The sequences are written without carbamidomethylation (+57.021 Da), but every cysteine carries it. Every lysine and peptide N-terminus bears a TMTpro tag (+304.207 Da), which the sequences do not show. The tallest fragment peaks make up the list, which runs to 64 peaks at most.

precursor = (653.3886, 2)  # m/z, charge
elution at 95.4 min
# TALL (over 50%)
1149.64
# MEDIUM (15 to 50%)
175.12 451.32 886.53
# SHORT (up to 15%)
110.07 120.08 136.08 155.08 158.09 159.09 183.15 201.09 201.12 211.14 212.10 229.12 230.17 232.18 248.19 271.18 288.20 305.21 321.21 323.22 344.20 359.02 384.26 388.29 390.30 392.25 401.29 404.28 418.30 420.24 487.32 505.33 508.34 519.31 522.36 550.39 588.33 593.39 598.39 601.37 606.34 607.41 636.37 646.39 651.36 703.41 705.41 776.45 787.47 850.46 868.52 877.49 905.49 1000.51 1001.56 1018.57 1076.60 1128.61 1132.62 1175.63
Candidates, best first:
1) DVSVAELLR 99%
Calculated mass: 1304.7625 Da | Matched intensity: 31% | Cleavages seen: 8 of 8 | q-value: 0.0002 | Protein: DNA-directed RNA polymerase III subunit RPC4 (Polr3d, Q91WD1) | Residues: 248-256 | Taxon: Mus musculus | Precursor neutral mass: 1304.763 Da | Order not shown by the fragments: none
Peak labels:
y8+	886.53
y1+	175.12
b6+	905.49
whole tag	305.21
b1+	420.24
y3+	401.29
b5+	776.45
b4+	705.41
a1+	392.25
b3+	606.34
y7+	787.47
y2-NH3+	271.18
y2+	288.20
b7+	1018.57
y1-NH3+	158.09
b2+	519.31
y3-NH3+	384.26
a6+	877.49
y8-H2O+	868.52
b3-H2O+	588.33
y5+	601.37

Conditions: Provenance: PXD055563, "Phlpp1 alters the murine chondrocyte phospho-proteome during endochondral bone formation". Sample: Mus musculus. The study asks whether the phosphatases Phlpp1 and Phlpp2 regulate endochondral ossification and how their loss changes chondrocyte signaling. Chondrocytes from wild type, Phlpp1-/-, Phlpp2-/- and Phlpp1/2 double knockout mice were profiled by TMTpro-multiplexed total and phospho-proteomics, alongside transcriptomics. Sample conditions: material: chondrocytes; extract: total protein (unenriched); fraction: 03. Proteolytic enzyme: trypsin. For these measurements the instrument was Orbitrap Fusion Lumos.